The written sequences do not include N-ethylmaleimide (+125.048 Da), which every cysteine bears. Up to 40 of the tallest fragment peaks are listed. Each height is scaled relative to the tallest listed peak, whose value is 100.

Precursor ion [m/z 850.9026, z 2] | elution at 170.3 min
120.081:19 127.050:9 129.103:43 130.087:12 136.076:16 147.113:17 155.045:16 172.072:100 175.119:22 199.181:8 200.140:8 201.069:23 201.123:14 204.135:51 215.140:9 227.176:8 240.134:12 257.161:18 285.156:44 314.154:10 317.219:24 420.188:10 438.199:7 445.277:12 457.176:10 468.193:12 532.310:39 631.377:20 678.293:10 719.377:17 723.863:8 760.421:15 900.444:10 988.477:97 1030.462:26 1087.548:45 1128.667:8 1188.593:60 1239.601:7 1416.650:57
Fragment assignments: 147.113 -> y1+ +K, 204.135 -> y2+ +G, 317.219 -> y3+ +I, 445.277 -> y4+ +Q, 532.310 -> y5+ +S, 631.377 -> y6+ +V, 760.421 -> y7+ +E, 988.477 -> y8+ +C, 1087.548 -> y9+ +V, 1188.593 -> y10+ +T, 1416.650 -> y11+ +C, 172.072 -> b2+ +GN, 285.156 -> b3+ +L, 129.103 -> y1-H2O+, 130.087 -> y1-NH3+, 155.045 -> b2-NH3+, 257.161 -> a3+, 201.123 -> int TV, 457.176 -> int VCE
Ranking: {"GNLCTVCEVSQIGK": 0.99}
PTMs: only the fixed ones | Elemental formula: C71H117N19O25S2 | Theoretical neutral mass: 1699.7909 Da | Cleavages seen: 12 of 13 | Protein: Coatomer subunit alpha (alphaCOP, O77285) | Location: 1208-1221

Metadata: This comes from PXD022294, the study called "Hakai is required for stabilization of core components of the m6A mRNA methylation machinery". Taxonomy: Drosophila melanogaster. Sample details: strain: S2R+; material: cells; genotype: control knockdown (lacZ dsRNA). Proteins were proteolysed with trypsin. Instrument = Q Exactive Plus; fragmentation = HCD.